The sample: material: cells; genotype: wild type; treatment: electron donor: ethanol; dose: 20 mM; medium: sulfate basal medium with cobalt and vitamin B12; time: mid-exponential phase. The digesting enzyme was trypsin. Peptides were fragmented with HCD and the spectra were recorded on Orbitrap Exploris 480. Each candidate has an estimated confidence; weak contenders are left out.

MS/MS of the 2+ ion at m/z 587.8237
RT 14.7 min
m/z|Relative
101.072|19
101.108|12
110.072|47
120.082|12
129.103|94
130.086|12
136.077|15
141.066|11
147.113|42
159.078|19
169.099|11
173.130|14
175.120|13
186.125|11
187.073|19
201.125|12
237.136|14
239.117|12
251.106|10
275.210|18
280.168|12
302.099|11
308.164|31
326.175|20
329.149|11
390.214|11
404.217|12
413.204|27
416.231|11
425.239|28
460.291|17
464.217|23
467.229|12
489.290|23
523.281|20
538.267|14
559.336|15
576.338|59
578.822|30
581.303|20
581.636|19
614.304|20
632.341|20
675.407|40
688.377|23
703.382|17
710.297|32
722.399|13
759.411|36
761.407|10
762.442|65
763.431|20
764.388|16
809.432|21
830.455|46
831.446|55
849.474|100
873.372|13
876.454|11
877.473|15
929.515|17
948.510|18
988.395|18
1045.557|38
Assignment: (-17.03)-QTISSVSDVKK 99%
Mods: cyclisation to pyroglutamate on the N-terminus; Chemical formula: C50H87N13O19; Share of listed intensity explained: 42%; Bonds covered: 6 of 10; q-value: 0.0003; Protein match: Uncharacterized protein (C3Y92_13295, A0A4P6HS32); Protein positions: 3-13; Measured neutral mass: 1173.633 Da
Peaks accounted for: 101.072: immonium Q, 101.108: immonium K, 129.103: y1-18, 130.086: y1-17, 147.113: y1, 275.210: y2, 308.164: b3-18, 326.175: b3, 413.204: b4, 416.231: y8-18^2, 425.239: y8^2, 576.338: y5, 578.822: precursor-18^2, 581.303: b6-18, 675.407: y6, 762.442: y7, 849.474: y8